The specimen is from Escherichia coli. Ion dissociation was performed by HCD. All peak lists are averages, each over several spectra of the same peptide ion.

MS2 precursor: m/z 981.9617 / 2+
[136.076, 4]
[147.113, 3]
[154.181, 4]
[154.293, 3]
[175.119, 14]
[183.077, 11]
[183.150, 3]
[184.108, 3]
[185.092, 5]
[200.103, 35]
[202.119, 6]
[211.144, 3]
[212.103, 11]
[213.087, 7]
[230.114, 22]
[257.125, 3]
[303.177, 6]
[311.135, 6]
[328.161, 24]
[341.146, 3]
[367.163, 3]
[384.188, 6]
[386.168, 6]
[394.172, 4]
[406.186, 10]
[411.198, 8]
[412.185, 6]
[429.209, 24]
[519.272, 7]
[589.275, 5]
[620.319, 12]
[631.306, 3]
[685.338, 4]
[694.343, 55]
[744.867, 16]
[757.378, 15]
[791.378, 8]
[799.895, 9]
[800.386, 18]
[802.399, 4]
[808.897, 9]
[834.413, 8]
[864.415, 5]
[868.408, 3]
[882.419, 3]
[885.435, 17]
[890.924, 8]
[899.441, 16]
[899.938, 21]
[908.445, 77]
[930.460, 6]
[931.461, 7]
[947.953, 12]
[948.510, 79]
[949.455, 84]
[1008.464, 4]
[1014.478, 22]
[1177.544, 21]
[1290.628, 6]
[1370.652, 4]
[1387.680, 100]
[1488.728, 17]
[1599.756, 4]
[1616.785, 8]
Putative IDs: {"M[+15.9949]AQQTPLYEQHTLCGAR": 0.99}
Modified residues: oxidation on M1
Chemical formula: C82H131N25O27S2
Calculated monoisotopic mass: 1961.9088 Da
Species: Escherichia coli
What each peak is:
m/z 1387.680: y12
m/z 949.455: b8
m/z 908.445: y16++
m/z 694.343: y12++
m/z 200.103: int. AQ
m/z 429.209: int. AQQT
m/z 328.161: int. AQQ
m/z 230.114: int. QT
m/z 1014.478: y9
m/z 899.938: y16-NH3++
m/z 1177.544: y10
m/z 800.386: y14-NH3++
m/z 1488.728: y13
m/z 885.435: y8
m/z 744.867: y13++
m/z 899.441: y16-H2O++
m/z 757.378: y7
m/z 175.119: y1
m/z 620.319: y6
m/z 212.103: int. QT-H2O
m/z 406.186: y4
m/z 808.897: y14++
m/z 799.895: y14-H2O++
m/z 1616.785: y14
m/z 411.198: b4-CH4SO
m/z 519.272: y5
m/z 303.177: y3
m/z 1290.628: y11
m/z 202.119: int. QT-CO
m/z 589.275: y10++
m/z 864.415: y15-NH3++
m/z 136.076: imm. Y
m/z 685.338: y12-H2O++
m/z 1370.652: y12-NH3
m/z 1599.756: y14-NH3
m/z 631.306: int. PLYEQ
m/z 868.408: y8-NH3
m/z 211.144: int. PL
m/z 257.125: int. QQ
m/z 183.150: int. PL-CO